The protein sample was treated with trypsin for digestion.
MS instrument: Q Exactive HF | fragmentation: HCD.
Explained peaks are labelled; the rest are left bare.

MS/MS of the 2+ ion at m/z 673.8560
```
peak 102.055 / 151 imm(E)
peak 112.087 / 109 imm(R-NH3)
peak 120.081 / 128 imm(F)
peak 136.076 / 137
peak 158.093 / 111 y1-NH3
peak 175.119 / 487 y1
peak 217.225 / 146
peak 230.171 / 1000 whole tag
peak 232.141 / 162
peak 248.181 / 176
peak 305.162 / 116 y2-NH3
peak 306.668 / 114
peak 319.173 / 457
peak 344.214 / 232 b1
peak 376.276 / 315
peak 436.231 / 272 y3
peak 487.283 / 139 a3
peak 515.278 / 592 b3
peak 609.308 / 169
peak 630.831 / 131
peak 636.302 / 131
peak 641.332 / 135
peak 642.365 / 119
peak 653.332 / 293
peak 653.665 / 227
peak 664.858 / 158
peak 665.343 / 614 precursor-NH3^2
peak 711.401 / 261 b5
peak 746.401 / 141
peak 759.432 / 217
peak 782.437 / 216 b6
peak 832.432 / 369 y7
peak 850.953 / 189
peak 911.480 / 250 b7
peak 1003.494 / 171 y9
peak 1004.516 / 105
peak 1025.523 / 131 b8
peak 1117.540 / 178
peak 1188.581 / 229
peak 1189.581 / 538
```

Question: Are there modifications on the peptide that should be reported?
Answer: Yes, the following: a TMT 6/10/11-plex tag on the N-terminus.

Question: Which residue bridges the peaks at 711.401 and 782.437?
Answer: Observed 71.036, residue mass 71.037, matched to alanine (A).

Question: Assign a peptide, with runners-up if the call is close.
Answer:
1. (+229.16)-NGNPVAENFR, probability 0.99

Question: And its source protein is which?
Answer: Prostaglandin reductase 2 (Ptgr2, Q5BK81), residues 15 to 24; the same sequence is also encoded elsewhere (other genes: 1).

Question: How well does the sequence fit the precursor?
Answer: Taking 673.8544 as the calculated m/z, the error equals +2.4 ppm.

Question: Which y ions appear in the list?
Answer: y1, y3, y7 and y9.